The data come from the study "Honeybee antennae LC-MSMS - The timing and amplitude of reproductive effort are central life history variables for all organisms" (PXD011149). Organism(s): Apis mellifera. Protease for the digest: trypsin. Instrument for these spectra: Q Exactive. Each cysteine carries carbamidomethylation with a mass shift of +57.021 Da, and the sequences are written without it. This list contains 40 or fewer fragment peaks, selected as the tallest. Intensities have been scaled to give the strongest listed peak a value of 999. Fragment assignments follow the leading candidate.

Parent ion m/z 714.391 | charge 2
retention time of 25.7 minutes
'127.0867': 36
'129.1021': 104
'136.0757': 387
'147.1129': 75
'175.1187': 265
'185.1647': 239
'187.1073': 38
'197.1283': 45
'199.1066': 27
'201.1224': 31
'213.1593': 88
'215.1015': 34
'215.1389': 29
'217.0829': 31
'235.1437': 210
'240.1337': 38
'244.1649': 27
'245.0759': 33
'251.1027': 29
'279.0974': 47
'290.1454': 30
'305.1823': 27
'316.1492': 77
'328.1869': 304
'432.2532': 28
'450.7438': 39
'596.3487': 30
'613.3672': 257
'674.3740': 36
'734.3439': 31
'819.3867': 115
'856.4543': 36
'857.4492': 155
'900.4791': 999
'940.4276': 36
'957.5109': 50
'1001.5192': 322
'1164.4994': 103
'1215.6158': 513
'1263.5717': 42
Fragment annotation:
175.1187,y1 +R
432.2532,y3 +KE
674.3740,y5 +IE
900.4791,y7 +PE
450.7438,y7(2+)
1001.5192,y8 +T
1215.6158,y10 +DV
213.1593,b2 +LV
328.1869,b3 +D
185.1647,a2
187.1073,int. VD-CO
199.1066,int. TP
201.1224,int. VT
215.1015,int. VD
316.1492,int. DVT
Peptide candidates:
1. LVDVTPEIEKER, 99%
Modifications: none | Formula: C62H106N16O22 | Explained intensity: 60% | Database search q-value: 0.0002 | Stretches of unproven order: L1-V2, P6-E7, I8-E9, K10-E11